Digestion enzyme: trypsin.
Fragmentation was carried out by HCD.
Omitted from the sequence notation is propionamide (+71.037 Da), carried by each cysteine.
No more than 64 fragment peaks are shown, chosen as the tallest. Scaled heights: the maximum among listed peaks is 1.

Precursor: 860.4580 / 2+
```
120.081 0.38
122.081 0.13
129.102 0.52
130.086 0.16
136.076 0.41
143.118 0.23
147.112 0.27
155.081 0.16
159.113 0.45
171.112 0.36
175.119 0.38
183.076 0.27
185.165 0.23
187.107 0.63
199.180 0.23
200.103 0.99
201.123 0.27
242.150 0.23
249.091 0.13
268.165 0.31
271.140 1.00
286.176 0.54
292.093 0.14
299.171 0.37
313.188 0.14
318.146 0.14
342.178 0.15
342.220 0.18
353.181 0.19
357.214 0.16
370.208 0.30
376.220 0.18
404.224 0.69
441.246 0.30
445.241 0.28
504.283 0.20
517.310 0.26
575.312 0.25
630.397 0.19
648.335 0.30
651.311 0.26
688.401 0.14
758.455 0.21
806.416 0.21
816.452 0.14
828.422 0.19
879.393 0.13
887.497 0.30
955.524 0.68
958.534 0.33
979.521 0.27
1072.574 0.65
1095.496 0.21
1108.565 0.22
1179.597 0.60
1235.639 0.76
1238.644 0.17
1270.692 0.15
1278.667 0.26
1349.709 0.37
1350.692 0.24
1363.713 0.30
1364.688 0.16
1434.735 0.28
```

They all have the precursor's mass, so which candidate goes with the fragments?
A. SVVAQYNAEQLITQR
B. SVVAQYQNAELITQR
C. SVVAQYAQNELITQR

Candidate A, SVVAQYNAEQLITQR.

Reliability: 0.99
Labelled peaks:
1235.639: y10
404.224: y3
1072.574: y9
187.107: b2
286.176: b3
159.113: a2
136.076: immonium Y
175.119: y1
299.171: int. VAQ
958.534: y8
268.165: b3-H2O
648.335: b6
887.497: y7
1434.735: y12
517.310: y4
758.455: y6
630.397: y5
357.214: b4